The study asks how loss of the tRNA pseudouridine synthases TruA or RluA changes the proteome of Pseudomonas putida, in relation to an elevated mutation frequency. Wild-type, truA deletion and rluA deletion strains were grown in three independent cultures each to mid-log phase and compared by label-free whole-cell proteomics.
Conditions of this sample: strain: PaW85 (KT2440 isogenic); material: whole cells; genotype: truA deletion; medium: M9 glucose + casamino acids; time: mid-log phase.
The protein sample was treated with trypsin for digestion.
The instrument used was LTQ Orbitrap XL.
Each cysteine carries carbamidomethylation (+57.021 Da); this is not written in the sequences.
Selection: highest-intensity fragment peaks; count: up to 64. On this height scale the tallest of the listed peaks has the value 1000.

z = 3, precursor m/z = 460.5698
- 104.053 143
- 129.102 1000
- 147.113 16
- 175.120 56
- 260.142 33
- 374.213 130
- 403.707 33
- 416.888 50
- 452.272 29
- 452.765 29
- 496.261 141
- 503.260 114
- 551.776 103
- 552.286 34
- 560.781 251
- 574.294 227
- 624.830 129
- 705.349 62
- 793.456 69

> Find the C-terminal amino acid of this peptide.
R (arginine).

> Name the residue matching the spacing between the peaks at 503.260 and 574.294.
Taking the difference yields 71.034, in agreement with alanine (A), residue mass 71.037.

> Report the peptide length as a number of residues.
The peptide has 13 residues.

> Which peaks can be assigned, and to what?
y1: 175.12
y4: 374.21
y5: 503.26
y6: 574.29
y10²⁺: 496.26
y11²⁺: 560.78
y12²⁺: 624.83
y12³⁺: 416.89
b2: 260.14
b7²⁺: 403.71
y11-H2O²⁺: 551.78
Imm-M: 104.05

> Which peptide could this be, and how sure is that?
MKETTSKAEAAGR
Reliability: 99%